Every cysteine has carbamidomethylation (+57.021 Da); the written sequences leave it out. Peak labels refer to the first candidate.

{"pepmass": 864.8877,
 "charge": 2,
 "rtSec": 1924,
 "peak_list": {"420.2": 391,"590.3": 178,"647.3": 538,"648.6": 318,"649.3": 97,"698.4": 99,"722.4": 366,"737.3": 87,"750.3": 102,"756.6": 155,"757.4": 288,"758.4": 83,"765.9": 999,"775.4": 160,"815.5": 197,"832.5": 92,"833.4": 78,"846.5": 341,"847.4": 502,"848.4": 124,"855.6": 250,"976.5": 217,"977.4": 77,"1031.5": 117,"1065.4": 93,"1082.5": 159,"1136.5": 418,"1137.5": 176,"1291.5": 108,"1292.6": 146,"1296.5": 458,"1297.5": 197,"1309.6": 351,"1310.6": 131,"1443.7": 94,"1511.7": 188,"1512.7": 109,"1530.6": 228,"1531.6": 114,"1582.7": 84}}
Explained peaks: {"420.2": "y4", "590.3": "y6 +GI", "647.3": "y7 +G", "775.4": "y8 +Q", "976.5": "y10 +NS", "1136.5": "y11 +C", "1296.5": "y12 +C", "648.6": "y12^2+", "1443.7": "y13 +F", "722.4": "y13^2+", "1530.6": "y14 +S", "765.9": "y14^2+", "815.5": "y15^2+ +V", "1082.5": "b9", "1309.6": "b12 +GGI", "1511.7": "b14 +SD", "1582.7": "b15 +A", "757.4": "y8-18", "1065.4": "b9-17", "1291.5": "b12-18", "1292.6": "b12-17", "855.6": "precursor-18^2+", "977.4": "y10 iso1", "1137.5": "y11 iso1", "1297.5": "y12 iso1", "1310.6": "b12 iso1", "1531.6": "y14 iso1"}
Plausible peptides:
1) VVSFCCNSQGGISDAK, almost certain
Modified residues: only the fixed ones | Formula: C70H113N21O26S2 | Precursor error: +0.1 ppm | Matched intensity: 78% | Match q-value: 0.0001 | Protein match: Alpha-2-macroglobulin domain-containing protein (CHLRE_16g677205v5, A0A2K3CVV5) | Species: Chlamydomonas reinhardtii | Precursor neutral mass: 1727.761 Da | Residues the ladder does not order: N7-S8, G11-I12, S13-D14

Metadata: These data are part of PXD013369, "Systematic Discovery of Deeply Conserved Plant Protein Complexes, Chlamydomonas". Sampled organism(s): Chlamydomonas reinhardtii. Digestion protease: trypsin. MS/MS fragmentation: CID. Low-resolution MS/MS; allow 0.5 m/z on fragment masses.